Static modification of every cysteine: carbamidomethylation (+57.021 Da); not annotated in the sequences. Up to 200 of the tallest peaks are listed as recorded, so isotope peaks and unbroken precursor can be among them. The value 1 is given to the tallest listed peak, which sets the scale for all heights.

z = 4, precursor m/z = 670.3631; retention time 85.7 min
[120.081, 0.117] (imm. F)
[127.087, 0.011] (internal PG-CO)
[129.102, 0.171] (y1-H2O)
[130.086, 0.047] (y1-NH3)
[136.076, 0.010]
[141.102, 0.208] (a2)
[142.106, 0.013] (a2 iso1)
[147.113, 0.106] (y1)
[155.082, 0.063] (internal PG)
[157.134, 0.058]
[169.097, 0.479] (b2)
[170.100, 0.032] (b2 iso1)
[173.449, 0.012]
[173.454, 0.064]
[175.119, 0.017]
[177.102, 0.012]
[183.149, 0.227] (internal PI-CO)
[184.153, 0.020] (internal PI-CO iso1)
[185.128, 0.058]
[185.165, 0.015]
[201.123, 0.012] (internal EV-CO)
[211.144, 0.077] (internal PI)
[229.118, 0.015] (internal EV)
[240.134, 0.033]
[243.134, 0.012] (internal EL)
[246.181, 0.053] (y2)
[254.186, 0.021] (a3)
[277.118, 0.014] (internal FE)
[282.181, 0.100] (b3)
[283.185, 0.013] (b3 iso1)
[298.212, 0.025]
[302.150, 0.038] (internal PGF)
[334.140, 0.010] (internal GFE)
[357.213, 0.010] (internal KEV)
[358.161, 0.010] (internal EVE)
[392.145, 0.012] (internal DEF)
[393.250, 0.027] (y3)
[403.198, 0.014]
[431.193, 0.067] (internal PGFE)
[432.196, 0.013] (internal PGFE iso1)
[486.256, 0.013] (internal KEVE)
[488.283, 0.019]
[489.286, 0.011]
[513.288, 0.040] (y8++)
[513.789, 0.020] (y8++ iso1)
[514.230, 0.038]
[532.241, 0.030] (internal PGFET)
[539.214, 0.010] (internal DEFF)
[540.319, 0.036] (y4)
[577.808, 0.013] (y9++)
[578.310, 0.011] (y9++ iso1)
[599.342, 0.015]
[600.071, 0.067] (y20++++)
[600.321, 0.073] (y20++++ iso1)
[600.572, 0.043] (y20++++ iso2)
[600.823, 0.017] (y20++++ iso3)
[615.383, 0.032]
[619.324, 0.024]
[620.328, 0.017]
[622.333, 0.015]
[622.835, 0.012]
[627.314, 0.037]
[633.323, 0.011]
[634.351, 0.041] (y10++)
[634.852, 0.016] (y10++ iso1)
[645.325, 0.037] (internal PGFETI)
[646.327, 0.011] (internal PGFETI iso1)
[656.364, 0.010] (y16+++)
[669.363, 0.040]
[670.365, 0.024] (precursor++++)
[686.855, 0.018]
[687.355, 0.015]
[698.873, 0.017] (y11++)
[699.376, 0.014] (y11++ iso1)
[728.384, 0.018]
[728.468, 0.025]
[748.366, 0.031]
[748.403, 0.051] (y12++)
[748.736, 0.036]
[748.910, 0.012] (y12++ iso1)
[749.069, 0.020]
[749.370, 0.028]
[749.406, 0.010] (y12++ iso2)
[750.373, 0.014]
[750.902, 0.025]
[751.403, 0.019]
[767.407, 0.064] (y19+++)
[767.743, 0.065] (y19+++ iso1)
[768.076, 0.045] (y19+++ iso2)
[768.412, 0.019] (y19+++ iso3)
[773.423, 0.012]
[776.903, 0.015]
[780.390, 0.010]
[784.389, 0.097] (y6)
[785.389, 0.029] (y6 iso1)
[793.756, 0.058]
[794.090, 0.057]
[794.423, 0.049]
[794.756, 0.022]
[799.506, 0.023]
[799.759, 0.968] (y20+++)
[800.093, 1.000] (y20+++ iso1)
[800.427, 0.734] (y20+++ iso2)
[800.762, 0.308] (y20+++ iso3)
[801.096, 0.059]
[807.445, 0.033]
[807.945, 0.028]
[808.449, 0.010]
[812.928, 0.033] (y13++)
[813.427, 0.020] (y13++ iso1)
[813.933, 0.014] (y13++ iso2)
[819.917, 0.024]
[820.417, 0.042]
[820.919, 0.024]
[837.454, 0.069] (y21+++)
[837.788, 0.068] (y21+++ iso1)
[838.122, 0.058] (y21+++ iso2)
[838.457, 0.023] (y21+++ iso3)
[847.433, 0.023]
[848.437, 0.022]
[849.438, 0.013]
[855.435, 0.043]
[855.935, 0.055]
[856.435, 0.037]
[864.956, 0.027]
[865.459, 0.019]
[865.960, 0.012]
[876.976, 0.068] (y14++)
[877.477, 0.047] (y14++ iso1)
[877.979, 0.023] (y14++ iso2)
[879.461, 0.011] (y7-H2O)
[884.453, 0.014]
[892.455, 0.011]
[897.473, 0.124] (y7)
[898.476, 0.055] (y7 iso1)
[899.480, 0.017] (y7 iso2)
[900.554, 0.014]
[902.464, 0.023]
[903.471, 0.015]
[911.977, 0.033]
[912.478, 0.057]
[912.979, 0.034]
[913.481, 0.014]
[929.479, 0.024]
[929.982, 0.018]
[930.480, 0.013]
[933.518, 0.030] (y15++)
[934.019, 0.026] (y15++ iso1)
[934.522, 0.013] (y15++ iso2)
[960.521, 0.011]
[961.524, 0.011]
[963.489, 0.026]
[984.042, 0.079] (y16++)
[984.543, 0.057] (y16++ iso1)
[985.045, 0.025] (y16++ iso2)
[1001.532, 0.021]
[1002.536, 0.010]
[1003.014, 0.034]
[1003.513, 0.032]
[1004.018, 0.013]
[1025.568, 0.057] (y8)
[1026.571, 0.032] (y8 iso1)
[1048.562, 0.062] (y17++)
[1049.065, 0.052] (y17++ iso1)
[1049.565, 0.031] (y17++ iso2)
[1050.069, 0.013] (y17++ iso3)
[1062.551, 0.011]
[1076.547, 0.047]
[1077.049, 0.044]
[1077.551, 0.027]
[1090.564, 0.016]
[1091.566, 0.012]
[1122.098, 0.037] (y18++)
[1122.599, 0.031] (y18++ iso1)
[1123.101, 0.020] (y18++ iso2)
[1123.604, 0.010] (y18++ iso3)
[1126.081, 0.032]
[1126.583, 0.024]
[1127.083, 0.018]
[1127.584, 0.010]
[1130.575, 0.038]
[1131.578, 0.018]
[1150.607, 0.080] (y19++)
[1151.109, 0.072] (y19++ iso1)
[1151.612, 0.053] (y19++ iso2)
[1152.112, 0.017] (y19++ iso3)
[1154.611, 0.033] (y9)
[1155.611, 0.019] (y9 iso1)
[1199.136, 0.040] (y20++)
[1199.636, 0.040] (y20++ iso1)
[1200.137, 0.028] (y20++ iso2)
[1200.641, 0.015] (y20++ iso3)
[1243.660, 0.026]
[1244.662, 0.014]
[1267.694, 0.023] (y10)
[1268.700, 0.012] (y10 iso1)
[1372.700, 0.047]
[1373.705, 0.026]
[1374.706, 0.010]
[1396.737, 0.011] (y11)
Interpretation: APIPGFETIKEVELEKIDEFFVK
Match confidence: 99%
Modifications: none
Precursor mass error: -0.8 ppm
Explained intensity: 76%
Bonds covered: 20 of 22
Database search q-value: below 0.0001
Organism: Sulfurospirillum multivorans
Precursor neutral mass: 2677.423 Da
Order not fixed by the main ion series: A1-P2, D18-E19
Likely co-fragmented peptide: ALLASGFEKELVEMALER (3+, m/z 669.36): y1 175.119, b2 185.128, b3 298.212, y4 488.283, y5 619.324, y6 748.366, y7 847.433, y8 960.521

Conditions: Organisms in this study: Sulfurospirillum multivorans and Sulfurospirillum cavolei NBRC 109482. Proteins were subjected to digestion with trypsin. Measured on Orbitrap Fusion (HCD).